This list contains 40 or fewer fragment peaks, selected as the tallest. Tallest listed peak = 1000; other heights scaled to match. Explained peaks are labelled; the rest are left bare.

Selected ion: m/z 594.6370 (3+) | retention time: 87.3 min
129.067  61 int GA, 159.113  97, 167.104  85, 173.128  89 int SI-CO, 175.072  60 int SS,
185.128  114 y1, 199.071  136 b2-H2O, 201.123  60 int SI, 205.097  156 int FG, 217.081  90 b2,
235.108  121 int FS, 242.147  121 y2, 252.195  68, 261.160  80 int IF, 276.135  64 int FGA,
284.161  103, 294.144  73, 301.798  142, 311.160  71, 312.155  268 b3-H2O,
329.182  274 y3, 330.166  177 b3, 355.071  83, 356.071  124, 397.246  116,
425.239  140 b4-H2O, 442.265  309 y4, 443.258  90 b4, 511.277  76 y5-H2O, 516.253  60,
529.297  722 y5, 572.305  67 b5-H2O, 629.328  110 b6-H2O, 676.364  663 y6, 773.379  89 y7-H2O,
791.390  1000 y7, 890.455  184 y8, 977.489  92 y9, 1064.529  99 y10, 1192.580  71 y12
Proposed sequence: ESIIFGASSVDFSLSGR[Label:13C(6)15N(4)], probability 0.99
Calculated monoisotopic mass: 1780.8871 Da; Precursor error: +1.2 ppm; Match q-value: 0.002; Stretches of unproven order: E1-S2, G6-A7

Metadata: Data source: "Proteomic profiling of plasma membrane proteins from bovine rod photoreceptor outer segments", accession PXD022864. The study's record names Bos taurus and Mus musculus. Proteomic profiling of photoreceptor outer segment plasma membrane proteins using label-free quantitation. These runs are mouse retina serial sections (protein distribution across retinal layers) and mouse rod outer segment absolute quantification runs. Recorded for this sample: material: retina serial section; section number: 1. The proteins had been digested by trypsin. Instrument: Q Exactive HF (fragmentation by HCD).